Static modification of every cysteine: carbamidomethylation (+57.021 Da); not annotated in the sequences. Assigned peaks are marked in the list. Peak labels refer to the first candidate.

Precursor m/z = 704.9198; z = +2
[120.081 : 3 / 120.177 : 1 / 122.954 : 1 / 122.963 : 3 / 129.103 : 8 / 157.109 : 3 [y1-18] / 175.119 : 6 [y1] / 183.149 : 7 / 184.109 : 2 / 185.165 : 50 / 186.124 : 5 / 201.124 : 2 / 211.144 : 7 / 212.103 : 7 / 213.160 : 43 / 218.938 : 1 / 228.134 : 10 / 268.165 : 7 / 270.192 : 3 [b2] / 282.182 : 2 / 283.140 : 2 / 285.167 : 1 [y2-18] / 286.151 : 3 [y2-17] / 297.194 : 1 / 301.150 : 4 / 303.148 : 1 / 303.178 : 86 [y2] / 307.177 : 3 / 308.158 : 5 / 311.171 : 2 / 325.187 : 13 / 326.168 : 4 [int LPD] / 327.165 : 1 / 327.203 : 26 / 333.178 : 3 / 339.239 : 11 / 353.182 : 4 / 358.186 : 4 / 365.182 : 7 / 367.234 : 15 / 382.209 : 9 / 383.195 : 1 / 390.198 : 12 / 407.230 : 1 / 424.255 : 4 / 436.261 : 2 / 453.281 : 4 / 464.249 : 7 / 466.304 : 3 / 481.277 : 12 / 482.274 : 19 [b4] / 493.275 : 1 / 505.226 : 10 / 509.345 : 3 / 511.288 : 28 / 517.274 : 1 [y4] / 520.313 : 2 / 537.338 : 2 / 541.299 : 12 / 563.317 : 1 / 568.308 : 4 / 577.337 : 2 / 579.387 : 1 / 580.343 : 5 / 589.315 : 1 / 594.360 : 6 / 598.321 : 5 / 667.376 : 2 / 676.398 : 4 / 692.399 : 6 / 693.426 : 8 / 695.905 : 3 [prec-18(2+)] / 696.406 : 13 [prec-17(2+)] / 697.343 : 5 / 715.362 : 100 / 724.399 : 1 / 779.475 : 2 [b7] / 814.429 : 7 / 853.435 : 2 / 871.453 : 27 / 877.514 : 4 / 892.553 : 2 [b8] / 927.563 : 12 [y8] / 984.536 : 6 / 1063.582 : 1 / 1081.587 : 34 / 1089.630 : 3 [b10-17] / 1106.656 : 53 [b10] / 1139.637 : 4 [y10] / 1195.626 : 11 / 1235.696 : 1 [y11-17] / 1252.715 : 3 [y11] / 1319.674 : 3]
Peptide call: RLPDVVVLVDQR
Probability: 0.65
Not ruled out: RIPDVVVLVDQR (0.35)

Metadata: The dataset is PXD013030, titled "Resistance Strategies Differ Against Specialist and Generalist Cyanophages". Recorded for this sample: organism: Synechococcus; treatment: cyanophage infection. Digestion enzyme: trypsin. MS instrument: Q Exactive | fragmentation: HCD.